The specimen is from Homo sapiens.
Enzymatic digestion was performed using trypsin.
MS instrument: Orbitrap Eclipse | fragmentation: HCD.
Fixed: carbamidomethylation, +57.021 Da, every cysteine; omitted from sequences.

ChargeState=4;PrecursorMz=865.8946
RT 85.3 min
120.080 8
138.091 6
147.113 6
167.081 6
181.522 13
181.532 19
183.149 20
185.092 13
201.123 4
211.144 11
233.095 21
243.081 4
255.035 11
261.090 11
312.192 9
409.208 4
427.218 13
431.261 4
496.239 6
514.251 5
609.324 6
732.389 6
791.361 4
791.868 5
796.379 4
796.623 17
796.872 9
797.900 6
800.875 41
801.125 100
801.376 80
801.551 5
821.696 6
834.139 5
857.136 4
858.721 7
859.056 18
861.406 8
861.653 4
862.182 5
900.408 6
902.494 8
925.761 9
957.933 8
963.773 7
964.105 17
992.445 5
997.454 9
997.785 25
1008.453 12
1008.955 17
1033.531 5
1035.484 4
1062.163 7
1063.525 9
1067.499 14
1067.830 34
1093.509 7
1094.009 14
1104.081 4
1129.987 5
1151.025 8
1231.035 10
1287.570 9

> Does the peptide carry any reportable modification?
No modification to report.

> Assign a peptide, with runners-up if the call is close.
EMPLTDSILCDGLTDAFHNCHMGITAENVAK - 99%

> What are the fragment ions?
120.080,Imm-F
147.113,y1
201.123,y2-NH3
233.095,a2
243.081,b2-H2O
261.090,b2
312.192,int(PLT)
427.218,int(PLTD)
431.261,y4
514.251,int(PLTDS)
732.389,y7
791.361,y14^2
791.868,y14^2 isotope
800.875,y29^4
801.125,y29^4 isotope
801.376,y29^4 2nd isotope
858.721,y23^3
859.056,y23^3 isotope
900.408,y16^2
902.494,y9
957.933,y17^2
963.773,y26^3
964.105,y26^3 isotope
997.454,y27^3
997.785,y27^3 isotope
1008.453,y18^2
1008.955,b18^2
1033.531,y10
1067.499,y29^3
1067.830,y29^3 isotope
1093.509,y20^2
1094.009,y20^2 isotope
1151.025,y21^2
1231.035,y22^2
1287.570,y23^2